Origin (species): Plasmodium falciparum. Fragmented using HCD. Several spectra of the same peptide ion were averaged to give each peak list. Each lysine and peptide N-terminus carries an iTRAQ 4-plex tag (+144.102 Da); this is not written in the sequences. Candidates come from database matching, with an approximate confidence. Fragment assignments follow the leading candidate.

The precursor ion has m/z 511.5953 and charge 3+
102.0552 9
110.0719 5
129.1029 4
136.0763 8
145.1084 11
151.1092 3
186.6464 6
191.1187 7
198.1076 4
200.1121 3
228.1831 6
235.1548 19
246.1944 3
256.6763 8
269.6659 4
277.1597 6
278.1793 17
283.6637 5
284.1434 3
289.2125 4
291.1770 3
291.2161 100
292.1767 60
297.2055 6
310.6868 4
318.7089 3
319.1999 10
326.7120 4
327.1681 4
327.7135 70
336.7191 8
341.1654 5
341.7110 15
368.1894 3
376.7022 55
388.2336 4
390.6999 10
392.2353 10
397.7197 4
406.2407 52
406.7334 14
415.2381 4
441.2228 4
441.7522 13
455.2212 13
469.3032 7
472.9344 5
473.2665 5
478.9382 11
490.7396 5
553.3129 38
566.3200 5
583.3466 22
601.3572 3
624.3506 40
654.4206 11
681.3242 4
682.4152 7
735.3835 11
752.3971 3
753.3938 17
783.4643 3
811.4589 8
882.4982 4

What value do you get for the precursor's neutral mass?
Mass (neutral) 1531.764 Da, computed as (m/z − 1.00728) × 3.

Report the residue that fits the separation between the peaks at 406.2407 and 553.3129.
The residue matching the gap of 147.0722 is phenylalanine (F), residue mass 147.0684.

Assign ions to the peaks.
291.22 y1 +K, 406.24 y2 +D, 553.31 y3 +F, 277.16 y3^2+, 624.35 y4 +A, 753.39 y5 +E, 151.11 b1^2+ +R, 284.14 b3^2+ +VS[Phospho], 681.32 b4 +N, 341.17 b4^2+, 390.70 b5^2+ +V, 455.22 b6^2+ +E, 490.74 b7^2+ +A, 388.23 y2-H2O, 735.38 y5-H2O, 469.30 b3-H3PO4, 235.15 b3-H3PO4^2+, 583.35 b4-H3PO4, 292.18 b4-H3PO4^2+, 682.42 b5-H3PO4, 341.71 b5-H3PO4^2+, 811.46 b6-H3PO4, 882.50 b7-H3PO4, 441.75 b7-H3PO4^2+, 478.94 p-H3PO4^3+, 102.06 imm(E), 145.11 cleaved tag

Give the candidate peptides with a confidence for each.
RVS[Phospho]NVEAFDK 99%

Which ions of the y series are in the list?
y1, y2, y3, y4 and y5.

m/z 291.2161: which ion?
Peak m/z 291.2161 -> y1: the last residue (K), charge 1+.